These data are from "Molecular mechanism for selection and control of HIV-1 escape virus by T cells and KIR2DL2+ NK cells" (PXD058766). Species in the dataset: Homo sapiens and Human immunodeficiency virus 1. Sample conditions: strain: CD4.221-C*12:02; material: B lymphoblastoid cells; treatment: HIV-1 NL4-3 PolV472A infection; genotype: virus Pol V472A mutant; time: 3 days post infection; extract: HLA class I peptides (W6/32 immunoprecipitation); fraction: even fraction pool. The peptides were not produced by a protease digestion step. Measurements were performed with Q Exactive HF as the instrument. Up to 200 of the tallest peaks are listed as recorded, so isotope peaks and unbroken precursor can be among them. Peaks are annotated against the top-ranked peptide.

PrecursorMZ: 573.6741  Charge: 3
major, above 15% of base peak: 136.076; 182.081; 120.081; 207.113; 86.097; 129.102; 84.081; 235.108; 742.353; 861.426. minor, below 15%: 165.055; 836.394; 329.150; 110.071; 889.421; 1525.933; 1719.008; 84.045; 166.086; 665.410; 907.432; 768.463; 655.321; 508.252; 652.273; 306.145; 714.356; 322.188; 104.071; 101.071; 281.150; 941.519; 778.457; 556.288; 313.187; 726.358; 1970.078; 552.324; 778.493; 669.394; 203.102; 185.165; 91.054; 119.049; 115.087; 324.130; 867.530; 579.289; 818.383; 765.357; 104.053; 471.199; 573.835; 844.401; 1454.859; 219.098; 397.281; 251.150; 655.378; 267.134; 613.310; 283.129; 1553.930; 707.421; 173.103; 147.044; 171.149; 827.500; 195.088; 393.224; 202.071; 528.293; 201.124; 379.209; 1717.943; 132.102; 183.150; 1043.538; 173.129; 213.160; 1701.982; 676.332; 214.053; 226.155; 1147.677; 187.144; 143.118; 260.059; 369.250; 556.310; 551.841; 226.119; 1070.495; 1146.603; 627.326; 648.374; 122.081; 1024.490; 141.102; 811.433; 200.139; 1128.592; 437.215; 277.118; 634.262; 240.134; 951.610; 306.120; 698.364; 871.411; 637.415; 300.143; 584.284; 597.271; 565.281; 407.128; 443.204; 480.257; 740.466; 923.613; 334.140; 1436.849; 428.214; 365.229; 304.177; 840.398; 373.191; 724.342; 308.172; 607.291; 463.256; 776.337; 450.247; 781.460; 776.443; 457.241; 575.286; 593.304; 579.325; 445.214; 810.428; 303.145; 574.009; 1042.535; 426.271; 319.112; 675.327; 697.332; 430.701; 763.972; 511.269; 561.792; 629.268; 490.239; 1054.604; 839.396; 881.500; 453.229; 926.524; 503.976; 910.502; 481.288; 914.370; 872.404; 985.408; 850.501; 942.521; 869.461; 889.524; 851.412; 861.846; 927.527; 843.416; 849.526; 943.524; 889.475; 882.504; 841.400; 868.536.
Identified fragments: {"136.08": "imm(Y)", "120.08": "imm(F)", "86.10": "imm(L/I)", "84.08": "imm(K-NH3)", "1525.93": "a14", "1719.01": "precursor", "166.09": "y1", "665.41": "b6", "768.46": "b14-H2O²⁺", "941.52": "y8", "778.46": "y7", "552.32": "b5", "778.49": "b7", "1454.86": "b13", "1553.93": "b14", "707.42": "y6", "637.42": "a6", "1436.85": "b13-H2O", "579.33": "y5", "1054.60": "y9", "481.29": "b4", "942.52": "y8 13C", "943.52": "y8 13C2"}
Suggested sequence: NPRLAILYAKRASVF
Match confidence: near certain, 99%
Matched intensity: 36%
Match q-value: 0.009
Neutral mass: 1718.000 Da